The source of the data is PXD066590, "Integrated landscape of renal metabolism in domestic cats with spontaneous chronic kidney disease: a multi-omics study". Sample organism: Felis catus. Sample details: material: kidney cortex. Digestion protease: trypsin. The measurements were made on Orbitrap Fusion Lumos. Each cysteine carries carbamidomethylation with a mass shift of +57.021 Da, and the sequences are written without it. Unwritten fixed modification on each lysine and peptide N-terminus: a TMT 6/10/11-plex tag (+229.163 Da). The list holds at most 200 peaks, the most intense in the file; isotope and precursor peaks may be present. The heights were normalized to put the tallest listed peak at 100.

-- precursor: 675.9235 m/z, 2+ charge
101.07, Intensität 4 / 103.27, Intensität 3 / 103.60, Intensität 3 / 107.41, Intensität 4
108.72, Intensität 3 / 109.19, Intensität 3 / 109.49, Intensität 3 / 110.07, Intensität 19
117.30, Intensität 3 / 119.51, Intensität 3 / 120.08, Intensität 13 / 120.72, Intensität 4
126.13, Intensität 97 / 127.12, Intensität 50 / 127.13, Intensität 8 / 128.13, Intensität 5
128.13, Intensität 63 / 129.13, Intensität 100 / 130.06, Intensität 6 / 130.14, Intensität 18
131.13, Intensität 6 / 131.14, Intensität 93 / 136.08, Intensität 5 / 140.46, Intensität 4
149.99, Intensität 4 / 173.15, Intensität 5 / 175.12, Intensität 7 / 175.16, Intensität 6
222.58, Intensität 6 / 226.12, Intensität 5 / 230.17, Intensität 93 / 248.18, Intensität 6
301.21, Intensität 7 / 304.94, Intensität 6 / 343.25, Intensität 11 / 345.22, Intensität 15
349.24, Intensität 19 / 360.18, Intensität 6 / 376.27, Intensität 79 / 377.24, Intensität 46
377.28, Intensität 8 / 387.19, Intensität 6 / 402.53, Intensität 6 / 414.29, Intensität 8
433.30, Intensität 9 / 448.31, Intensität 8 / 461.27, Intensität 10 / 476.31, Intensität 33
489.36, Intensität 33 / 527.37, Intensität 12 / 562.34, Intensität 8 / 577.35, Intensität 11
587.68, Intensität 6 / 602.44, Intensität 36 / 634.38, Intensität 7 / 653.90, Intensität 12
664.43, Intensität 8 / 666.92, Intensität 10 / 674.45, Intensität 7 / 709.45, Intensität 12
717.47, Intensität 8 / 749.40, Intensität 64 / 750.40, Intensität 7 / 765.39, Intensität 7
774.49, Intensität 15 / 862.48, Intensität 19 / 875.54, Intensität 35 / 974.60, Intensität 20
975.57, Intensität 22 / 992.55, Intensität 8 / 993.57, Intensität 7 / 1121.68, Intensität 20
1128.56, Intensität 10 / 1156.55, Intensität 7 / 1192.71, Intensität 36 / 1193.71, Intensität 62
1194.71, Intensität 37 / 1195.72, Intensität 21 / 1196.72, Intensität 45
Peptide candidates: {"FVTGDIIK": "almost certain, 99%"}
Modified residues: only the fixed ones
Elemental formula: C58[13C]8H109N11[15N]2O16
Monoisotopic mass: 1349.8324 Da
Precursor mass error: +0.0 ppm
Protein match: 55 kDa erythrocyte membrane protein (MPP1, A0ABI7VTB0)
Position in protein: 186-193
Organism: Felis catus
Order not shown by the fragments: none
Labelled peaks: 129.13 (reporter) | 126.13 (reporter) | 230.17 (intact tag) | 131.14 (reporter) | 376.27 (y1+) | 749.40 (b5+) | 128.13 (reporter) | 127.12 (reporter) | 377.24 (b1+) | 602.44 (y3+) | 875.54 (y6+) | 476.31 (b2+) | 489.36 (y2+) | 975.57 (b7+) | 974.60 (y7+) | 862.48 (b6+) | 349.24 (a1+) | 130.14 (reporter) | 774.49 (y5+) | 120.08 (F immonium) | 577.35 (b3+) | 666.92 (p-H2O++) | 717.47 (y4+) | 127.13 (reporter) | 377.28 (y1+ 13C) | 448.31 (a2+) | 750.40 (b5+ 13C) | 634.38 (b4+) | 387.19 (TGDI internal) | 131.13 (reporter) | 128.13 (reporter)